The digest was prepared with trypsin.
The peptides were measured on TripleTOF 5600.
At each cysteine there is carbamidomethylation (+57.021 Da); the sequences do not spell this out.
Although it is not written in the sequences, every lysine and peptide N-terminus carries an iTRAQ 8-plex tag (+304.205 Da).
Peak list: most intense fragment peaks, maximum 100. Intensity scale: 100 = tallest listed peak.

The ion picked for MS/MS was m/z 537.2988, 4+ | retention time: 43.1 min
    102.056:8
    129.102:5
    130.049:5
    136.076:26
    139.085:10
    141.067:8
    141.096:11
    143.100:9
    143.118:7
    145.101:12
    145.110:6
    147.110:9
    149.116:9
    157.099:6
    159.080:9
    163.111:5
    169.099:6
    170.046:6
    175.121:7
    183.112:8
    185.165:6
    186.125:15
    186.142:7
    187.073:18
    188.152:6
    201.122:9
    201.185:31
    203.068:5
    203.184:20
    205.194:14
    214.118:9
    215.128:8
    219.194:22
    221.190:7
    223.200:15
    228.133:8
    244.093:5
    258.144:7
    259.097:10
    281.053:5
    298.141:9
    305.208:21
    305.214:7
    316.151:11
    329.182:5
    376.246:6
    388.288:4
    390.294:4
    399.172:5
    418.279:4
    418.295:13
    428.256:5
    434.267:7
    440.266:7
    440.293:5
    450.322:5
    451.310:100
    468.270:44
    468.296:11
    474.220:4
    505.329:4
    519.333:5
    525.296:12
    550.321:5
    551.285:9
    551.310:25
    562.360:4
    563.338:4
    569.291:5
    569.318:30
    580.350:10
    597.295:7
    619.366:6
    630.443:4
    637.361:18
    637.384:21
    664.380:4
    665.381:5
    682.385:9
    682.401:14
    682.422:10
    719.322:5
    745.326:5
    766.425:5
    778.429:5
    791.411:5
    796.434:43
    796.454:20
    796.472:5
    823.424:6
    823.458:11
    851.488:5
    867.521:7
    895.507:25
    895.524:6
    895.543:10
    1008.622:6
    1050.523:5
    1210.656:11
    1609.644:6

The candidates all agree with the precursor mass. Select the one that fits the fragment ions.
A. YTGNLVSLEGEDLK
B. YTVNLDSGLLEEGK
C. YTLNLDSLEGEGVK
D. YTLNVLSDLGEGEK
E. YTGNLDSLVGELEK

YTLNVLSDLGEGEK (D). b and y ions matched to peaks: 3 for A, 7 for B, 5 for C, 12 for D and 5 for E.

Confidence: 99%
Annotation:
102.06 Imm-E
136.08 Imm-Y
244.09 internal GEG
298.14 internal LSD-H2O
305.21 cleaved tag
316.15 internal LSD
329.18 internal TLN
451.31 y_1+
468.27 b_1+
551.31 b_2-H2O+
562.36 y_2-H2O+
563.34 y_2-NH3+
569.32 b_2+
580.35 y_2+
619.37 y_3-H2O+
637.38 y_3+
682.40 b_3+
766.43 y_4+
778.43 b_4-H2O+
796.45 b_4+
823.46 y_5+
867.52 a_5+
895.52 b_5+
1008.62 b_6+
1210.66 b_8+